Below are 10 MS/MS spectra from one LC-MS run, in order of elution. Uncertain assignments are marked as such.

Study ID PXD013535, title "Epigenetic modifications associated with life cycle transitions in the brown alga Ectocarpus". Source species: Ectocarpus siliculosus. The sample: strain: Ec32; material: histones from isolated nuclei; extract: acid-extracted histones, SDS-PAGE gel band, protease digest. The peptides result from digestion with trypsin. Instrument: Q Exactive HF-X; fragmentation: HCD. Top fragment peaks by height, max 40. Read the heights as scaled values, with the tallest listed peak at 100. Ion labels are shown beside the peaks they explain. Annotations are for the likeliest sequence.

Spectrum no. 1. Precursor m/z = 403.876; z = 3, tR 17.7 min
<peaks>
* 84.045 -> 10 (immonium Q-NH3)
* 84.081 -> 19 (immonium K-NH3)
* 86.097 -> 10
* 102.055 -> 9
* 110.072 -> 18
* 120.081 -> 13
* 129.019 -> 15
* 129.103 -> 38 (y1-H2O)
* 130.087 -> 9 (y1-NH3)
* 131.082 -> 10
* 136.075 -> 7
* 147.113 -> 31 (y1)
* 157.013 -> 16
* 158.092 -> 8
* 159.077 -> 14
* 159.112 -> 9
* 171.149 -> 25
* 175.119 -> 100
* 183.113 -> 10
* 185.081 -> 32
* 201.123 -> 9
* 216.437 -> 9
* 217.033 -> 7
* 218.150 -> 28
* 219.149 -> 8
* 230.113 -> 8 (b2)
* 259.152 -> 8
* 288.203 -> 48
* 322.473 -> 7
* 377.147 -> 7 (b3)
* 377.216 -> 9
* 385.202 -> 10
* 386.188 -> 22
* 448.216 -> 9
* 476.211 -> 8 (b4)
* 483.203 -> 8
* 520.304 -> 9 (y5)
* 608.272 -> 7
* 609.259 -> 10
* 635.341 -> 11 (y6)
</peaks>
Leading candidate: TQM(ox)VVDGTSKK
ID confidence: 90%
Modified residues: oxidation on M3; Matched intensity: 23%; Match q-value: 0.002; Organism: Ectocarpus siliculosus

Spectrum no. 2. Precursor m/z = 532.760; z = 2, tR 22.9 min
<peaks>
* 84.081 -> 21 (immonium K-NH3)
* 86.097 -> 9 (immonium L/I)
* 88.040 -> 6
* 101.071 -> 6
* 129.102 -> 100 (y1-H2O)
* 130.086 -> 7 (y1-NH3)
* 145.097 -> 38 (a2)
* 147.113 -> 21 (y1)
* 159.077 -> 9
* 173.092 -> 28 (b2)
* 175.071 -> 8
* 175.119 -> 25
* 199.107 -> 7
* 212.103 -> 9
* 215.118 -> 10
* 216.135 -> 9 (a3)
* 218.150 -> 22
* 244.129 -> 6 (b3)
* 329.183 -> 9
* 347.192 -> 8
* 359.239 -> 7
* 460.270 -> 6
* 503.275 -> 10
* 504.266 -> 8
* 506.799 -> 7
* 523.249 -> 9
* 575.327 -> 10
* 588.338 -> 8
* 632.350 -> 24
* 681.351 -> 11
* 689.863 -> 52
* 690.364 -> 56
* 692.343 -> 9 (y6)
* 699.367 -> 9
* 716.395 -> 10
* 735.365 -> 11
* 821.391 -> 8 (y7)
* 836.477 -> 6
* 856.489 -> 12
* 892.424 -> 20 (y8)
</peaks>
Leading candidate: TAAESSQ(deam)LEK
ID confidence: 70%

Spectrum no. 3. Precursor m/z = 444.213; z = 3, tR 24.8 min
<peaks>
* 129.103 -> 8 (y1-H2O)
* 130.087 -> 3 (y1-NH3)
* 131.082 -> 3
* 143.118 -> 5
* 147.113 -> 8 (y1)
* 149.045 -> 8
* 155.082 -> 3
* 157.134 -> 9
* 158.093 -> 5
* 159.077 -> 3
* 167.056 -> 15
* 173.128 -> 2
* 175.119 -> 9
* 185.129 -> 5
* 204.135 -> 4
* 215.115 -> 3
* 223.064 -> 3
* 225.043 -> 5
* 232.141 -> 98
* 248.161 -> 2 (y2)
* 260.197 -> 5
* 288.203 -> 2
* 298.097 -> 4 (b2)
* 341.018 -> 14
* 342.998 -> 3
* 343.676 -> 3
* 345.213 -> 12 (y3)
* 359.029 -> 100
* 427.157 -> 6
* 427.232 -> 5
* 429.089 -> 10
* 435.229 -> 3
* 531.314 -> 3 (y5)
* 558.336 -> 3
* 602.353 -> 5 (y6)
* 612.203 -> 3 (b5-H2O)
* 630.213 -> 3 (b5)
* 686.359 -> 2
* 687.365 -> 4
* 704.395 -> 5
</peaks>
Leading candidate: C(cam)HC(pam)ASVASVPTK
ID confidence: 40%

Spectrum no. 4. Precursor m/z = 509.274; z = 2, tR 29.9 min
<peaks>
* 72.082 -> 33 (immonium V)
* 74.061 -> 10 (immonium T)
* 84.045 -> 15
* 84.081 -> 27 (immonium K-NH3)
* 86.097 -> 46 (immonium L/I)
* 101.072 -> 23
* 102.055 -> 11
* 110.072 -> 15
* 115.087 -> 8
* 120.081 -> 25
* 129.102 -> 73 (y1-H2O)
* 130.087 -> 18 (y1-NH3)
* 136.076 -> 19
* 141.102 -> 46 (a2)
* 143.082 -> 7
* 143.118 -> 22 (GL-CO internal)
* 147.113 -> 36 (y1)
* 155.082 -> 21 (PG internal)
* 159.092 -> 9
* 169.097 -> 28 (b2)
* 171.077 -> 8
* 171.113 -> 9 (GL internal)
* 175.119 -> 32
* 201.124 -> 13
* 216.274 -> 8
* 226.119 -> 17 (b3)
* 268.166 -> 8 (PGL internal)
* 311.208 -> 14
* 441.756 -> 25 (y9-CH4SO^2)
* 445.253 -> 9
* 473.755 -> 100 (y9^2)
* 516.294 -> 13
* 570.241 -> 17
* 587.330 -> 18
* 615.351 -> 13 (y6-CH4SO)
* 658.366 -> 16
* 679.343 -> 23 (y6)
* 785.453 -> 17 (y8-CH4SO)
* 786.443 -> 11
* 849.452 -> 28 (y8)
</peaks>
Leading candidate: APGLTM(ox)ANVK
ID confidence: 99%
Modified residues: oxidation on M6; Matched intensity: 67%; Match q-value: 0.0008; Organism: Ectocarpus siliculosus

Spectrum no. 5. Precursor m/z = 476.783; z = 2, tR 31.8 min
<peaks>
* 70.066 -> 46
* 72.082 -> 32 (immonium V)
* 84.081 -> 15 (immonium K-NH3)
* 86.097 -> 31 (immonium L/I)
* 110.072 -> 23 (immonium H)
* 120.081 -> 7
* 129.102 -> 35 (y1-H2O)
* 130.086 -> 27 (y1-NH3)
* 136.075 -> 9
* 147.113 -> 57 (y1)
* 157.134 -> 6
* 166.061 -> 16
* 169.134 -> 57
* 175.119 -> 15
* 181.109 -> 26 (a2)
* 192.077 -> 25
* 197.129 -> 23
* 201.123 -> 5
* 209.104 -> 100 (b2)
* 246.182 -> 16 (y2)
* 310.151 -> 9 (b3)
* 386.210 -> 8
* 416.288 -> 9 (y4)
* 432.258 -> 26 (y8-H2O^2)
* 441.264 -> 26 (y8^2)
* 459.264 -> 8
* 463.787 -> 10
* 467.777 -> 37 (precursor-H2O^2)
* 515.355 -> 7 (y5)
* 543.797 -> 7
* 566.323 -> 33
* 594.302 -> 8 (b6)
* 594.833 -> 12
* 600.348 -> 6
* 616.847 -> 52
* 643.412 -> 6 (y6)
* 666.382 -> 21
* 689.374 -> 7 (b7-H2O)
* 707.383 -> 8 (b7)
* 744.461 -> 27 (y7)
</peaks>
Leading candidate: AHTQVGLVK
ID confidence: 99%
Modified residues: none; Matched intensity: 59%; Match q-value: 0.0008; Organism: Ectocarpus siliculosus

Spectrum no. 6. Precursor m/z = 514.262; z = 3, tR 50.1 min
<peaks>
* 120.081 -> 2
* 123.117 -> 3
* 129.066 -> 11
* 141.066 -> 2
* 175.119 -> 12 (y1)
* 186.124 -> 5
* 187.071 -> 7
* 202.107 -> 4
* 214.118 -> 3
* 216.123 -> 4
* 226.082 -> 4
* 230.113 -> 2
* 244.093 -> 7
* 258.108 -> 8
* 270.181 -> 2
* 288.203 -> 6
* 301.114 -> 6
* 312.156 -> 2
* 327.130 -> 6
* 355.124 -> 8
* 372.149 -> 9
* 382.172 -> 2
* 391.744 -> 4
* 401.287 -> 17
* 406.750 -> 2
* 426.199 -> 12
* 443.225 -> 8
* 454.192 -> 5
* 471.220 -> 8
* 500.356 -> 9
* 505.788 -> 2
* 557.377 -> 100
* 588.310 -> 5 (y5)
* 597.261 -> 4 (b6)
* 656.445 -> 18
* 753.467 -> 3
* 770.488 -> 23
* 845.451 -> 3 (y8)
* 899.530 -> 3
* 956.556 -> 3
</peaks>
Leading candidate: HSLSDGVGSLNLEGR
ID confidence: 65%

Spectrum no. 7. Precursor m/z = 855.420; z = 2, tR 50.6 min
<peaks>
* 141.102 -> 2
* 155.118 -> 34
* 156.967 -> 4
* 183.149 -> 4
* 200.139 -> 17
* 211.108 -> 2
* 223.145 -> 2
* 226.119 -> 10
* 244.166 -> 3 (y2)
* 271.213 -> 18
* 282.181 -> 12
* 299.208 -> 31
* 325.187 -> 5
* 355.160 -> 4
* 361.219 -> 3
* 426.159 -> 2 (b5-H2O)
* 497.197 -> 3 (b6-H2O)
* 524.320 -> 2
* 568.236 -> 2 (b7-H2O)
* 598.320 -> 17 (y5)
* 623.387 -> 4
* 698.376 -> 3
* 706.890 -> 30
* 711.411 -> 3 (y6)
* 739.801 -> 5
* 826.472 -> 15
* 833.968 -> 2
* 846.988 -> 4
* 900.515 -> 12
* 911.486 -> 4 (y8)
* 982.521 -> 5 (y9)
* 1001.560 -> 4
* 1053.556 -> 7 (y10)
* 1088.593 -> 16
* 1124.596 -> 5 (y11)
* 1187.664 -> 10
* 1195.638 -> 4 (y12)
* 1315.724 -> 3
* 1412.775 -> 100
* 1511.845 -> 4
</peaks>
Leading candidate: EAADGAAAAAAEIPQEPK
ID confidence: 90%
Modified residues: none; Matched intensity: 13%; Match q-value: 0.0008; Organism: Ectocarpus siliculosus

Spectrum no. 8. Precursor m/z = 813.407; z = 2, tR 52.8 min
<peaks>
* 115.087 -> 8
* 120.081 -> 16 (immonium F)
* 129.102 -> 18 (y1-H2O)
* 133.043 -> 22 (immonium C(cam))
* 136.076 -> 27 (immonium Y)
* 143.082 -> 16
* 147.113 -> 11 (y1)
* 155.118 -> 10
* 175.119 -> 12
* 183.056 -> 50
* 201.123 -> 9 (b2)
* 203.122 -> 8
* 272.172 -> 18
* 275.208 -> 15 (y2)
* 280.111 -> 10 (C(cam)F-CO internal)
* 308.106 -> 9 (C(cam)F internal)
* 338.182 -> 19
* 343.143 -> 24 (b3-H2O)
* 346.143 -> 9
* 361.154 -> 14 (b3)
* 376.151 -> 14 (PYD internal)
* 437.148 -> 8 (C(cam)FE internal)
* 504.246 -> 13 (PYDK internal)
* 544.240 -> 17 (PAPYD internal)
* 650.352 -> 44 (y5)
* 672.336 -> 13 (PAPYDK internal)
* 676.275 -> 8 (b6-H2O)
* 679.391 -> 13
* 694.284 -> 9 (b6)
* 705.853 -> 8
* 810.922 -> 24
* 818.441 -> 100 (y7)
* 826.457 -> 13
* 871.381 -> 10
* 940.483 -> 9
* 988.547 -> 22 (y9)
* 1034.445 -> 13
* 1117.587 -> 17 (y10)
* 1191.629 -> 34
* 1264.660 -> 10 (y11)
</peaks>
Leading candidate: LSC(cam)FEGIPAPYDKK with an M+1 precursor
ID confidence: 99%
Modified residues: carbamidomethylation on C3; Matched intensity: 62%; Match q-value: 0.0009; Organism: Ectocarpus siliculosus

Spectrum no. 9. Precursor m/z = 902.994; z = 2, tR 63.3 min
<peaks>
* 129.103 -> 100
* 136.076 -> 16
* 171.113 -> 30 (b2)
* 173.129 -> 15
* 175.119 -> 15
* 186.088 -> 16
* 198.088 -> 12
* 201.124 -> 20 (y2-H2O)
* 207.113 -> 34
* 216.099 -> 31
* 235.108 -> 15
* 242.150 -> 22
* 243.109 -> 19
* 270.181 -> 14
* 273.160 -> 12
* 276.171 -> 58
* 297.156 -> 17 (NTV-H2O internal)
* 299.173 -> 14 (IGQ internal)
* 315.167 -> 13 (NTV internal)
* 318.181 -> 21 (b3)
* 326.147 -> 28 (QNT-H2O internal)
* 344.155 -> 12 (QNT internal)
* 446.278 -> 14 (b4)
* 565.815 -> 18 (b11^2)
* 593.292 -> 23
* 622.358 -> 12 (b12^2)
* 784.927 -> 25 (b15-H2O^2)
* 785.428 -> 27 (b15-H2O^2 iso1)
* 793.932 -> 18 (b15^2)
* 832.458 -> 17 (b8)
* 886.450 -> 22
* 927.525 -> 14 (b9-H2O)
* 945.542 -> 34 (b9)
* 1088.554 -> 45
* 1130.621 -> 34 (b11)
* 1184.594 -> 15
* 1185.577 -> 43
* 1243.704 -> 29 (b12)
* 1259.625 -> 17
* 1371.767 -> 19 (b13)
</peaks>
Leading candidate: VAFKPTSTIGQLQNTVT
ID confidence: 99%
Modified residues: none; Matched intensity: 44%; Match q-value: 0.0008; Organism: Ectocarpus siliculosus

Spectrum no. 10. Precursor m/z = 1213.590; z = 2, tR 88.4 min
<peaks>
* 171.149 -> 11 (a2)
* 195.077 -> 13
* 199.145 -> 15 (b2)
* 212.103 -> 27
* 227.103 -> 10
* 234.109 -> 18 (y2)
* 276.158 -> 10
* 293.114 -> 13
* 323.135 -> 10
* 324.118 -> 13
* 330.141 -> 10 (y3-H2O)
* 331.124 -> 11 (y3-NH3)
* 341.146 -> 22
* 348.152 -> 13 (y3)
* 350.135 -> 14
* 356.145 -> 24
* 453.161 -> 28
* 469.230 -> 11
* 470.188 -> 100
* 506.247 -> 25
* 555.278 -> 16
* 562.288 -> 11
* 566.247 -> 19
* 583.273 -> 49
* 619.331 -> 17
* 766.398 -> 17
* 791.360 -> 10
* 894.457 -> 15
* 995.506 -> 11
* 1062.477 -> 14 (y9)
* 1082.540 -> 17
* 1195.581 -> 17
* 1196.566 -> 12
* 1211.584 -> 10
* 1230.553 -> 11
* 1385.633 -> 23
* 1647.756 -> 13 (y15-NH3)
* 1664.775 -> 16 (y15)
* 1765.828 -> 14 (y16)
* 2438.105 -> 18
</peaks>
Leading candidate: VVYEGLTGGLDFLKDDENINSQ
ID confidence: 90%
Modified residues: none; Matched intensity: 19%; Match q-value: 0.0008; Organism: Ectocarpus siliculosus